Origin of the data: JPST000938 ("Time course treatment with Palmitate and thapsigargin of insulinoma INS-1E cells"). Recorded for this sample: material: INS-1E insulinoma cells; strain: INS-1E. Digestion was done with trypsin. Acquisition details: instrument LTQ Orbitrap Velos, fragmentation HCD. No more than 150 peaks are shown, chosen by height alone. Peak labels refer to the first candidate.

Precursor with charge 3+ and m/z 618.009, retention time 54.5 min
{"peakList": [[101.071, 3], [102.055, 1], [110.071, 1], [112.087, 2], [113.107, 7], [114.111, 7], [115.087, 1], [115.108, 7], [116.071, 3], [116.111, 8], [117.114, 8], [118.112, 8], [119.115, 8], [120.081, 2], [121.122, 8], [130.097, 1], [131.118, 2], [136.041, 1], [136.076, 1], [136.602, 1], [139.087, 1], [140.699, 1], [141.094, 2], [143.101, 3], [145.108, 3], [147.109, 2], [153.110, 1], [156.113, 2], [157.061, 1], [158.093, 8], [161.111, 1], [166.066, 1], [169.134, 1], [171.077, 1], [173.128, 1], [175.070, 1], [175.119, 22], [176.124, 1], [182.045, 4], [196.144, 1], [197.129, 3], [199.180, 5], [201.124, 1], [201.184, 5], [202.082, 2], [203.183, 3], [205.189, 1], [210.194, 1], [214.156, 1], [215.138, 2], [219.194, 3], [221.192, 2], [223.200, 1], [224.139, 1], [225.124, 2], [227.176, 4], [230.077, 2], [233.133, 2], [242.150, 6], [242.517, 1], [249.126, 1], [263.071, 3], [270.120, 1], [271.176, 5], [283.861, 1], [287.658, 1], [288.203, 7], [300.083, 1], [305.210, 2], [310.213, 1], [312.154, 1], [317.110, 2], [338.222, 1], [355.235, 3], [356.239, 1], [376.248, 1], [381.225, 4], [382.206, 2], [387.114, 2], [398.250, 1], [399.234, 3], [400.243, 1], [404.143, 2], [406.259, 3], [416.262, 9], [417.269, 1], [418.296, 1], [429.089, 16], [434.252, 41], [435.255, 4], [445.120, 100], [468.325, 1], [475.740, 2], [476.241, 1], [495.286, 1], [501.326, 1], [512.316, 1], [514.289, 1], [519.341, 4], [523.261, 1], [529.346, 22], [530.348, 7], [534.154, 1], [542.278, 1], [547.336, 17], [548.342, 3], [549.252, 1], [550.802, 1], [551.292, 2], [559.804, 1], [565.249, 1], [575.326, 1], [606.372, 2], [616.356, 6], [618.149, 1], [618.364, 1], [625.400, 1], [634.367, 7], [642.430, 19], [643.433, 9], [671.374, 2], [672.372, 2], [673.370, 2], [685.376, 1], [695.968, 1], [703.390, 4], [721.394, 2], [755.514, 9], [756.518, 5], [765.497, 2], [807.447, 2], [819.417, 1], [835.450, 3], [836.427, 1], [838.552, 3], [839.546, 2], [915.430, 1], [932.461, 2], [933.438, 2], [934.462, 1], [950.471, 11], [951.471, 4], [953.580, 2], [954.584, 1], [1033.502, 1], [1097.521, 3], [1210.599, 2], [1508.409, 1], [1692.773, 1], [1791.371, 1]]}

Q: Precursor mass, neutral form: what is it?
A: First m/z − 1.00728, then × 3: 1851.005 Da.

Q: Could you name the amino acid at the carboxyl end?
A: R, that is, arginine.

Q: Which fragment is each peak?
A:
| m/z | ion |
|---|---|
| 175.119 | y1 +R |
| 288.203 | y2 +L |
| 416.262 | y3 +Q |
| 529.346 | y4 +L |
| 642.430 | y5 +L |
| 755.514 | y6 +L |
| 434.252 | b1 +[iTRAQ8plex]-E |
| 547.336 | b2 +L |
| 634.367 | b3 +S |
| 721.394 | b4 +S |
| 835.450 | b5 +N |
| 950.471 | b6 +D |
| 1097.521 | b7 +M[Oxidation] |
| 1210.599 | b8 +L |
| 158.093 | y1-17 |
| 271.176 | y2-17 |
| 398.250 | y3-18 |
| 399.234 | y3-17 |
| 512.316 | y4-17 |
| 625.400 | y5-17 |
| 838.552 | y7-64 |
| 953.580 | y8-64 |
| 616.356 | b3-18 |
| 703.390 | b4-18 |
| 932.461 | b6-18 |
| 933.438 | b6-17 |
| 1033.502 | b7-64 |
| 406.259 | a1 |
| 519.341 | a2 |
| 606.372 | a3 |
| 807.447 | a5 |
| 157.061 | internal-SS-18 |
| 173.128 | internal-LS-28 |
| 175.070 | internal-SS |
| 199.180 | internal-LL-28 |
| 201.124 | internal-LS |
| 202.082 | internal-SN |
| 214.156 | internal-LQ-28 |
| 227.176 | internal-LL |
| 230.077 | internal-ND |
| 242.150 | internal-LQ |
| 263.071 | internal-DM[Oxidation] |
| 317.110 | internal-SND |
| 355.235 | internal-LLQ |
| 404.143 | internal-SSND |
| 468.325 | internal-LLLQ |
| 101.071 | immonium Q |
| 102.055 | immonium E |
| 112.087 | immonium R-17 |
| 305.210 | intact tag |
| 113.107 | tag reporter |
| 114.111 | tag reporter |
| 115.108 | tag reporter |
| 116.111 | tag reporter |
| 117.114 | tag reporter |
| 118.112 | tag reporter |
| 119.115 | tag reporter |
| 121.122 | tag reporter |
| 176.124 | y1 isotope |
| 356.239 | internal-LLQ isotope |
| 400.243 | y3-17 isotope |
| 417.269 | y3 isotope |
| 435.255 | b1 isotope |
| 530.348 | y4 isotope |
| 548.342 | b2 isotope |
| 643.433 | y5 isotope |
| 756.518 | y6 isotope |
| 839.546 | y7-64 isotope |
| 951.471 | b6 isotope |
| 954.584 | y8-64 isotope |

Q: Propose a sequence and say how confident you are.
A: [iTRAQ8plex]-ELSSNDM[Oxidation]LLLQLR (prob. 0.99)

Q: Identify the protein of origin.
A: ARL14 effector protein (Arl14ep, Q5FVK8, Rattus norvegicus), residues 32 to 44 (not unique: other genes encoding it, 1).

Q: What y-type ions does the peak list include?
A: y1, y2, y3, y4, y5 and y6.